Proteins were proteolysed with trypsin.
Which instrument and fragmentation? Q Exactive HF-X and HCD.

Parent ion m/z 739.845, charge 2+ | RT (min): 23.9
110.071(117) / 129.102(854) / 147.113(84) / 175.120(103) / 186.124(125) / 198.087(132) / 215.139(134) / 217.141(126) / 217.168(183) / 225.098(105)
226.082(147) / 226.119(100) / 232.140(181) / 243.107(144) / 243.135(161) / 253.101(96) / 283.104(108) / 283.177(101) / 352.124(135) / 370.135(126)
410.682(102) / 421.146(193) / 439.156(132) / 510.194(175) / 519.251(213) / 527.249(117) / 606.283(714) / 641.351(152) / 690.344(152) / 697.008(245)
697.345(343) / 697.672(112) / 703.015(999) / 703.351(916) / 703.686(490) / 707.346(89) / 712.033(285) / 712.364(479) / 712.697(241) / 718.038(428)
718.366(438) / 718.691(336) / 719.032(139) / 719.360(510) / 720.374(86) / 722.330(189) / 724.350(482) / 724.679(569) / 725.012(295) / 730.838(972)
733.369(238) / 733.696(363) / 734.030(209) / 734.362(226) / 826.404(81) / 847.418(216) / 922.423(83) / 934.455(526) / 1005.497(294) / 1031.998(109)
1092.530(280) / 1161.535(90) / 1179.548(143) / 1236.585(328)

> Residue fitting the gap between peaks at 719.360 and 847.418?
The peaks are 128.058 apart, matching glutamine (Q) with residue mass 128.059.

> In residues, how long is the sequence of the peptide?
15 amino acid residues.

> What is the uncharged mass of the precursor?
1477.675 Da, found by subtracting 1.00728 from the m/z and multiplying the difference by 2.

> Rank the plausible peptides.
- QNGSSASQISSAEGR (prob. 99%)

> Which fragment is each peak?
175.120 -> y1+ | 225.098 -> b2-H2O+ | 226.082 -> b2-NH3+ | 232.140 -> y2+ | 243.107 -> b2+ | 283.104 -> b3-NH3+ | 370.135 -> b4-NH3+ | 519.251 -> y5+ | 606.283 -> y6+ | 719.360 -> y7+ | 730.838 -> precursor-H2O++ | 847.418 -> y8+ | 934.455 -> y9+ | 1005.497 -> y10+ | 1092.530 -> y11+ | 1161.535 -> y12-H2O+ | 1179.548 -> y12+ | 1236.585 -> y13+

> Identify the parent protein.
E3 ubiquitin-protein ligase Praja-1 (Pja1, O55176), residues 153 to 167.

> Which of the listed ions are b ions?
b2.

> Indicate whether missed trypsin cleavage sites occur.
There are none.

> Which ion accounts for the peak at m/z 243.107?
The ion observed at m/z 243.107 is b2+. It represents the first 2 residues (QN), charge 1+.